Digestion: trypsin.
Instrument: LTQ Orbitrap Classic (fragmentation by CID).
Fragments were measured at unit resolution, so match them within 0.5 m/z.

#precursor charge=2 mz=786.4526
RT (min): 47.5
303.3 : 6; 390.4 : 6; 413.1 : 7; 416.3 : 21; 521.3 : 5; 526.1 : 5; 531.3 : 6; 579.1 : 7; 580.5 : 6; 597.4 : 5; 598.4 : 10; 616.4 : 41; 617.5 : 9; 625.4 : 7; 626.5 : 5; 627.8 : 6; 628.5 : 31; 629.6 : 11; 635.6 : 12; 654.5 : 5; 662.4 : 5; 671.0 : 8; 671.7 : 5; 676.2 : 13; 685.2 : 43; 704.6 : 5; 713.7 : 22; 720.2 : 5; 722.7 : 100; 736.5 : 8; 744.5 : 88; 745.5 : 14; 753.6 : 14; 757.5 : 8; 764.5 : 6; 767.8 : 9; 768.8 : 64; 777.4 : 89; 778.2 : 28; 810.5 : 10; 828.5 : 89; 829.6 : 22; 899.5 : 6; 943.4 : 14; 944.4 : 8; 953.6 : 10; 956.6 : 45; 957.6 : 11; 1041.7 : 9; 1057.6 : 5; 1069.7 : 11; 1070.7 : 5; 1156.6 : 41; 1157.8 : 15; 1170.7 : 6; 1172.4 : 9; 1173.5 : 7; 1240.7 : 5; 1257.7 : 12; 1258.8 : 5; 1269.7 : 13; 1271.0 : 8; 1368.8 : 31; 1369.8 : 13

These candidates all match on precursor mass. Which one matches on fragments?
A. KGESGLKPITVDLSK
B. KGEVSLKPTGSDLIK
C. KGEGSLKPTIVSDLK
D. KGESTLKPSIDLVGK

Candidate D.

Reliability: 0.99
Assignments: 722.7 is y(14) 2+, 828.5 is y(8), 777.4 is parent-H2O 2+, 744.5 is b(7), 956.6 is y(9), 685.2 is b(13) 2+ or y(13)-H2O 2+, 1156.6 is b(11), 616.4 is b(6), 1368.8 is b(13), 713.7 is b(14) 2+ or y(14)-H2O 2+, 829.6 is y(8) isotope, 416.3 is y(4), 1157.8 is b(11) isotope, 745.5 is b(7) isotope, 1269.7 is b(12), 1257.7 is y(12), 635.6 is b(12) 2+, 1069.7 is y(10), 957.6 is y(9) isotope, 810.5 is y(8)-H2O, 598.4 is b(6)-H2O, 617.5 is b(6) isotope, 1041.7 is b(10), 531.3 is y(5), 1170.7 is y(11), 303.3 is y(3), 1070.7 is y(10) isotope, 521.3 is b(10) 2+, 1258.8 is y(12) isotope, 1240.7 is y(12)-NH3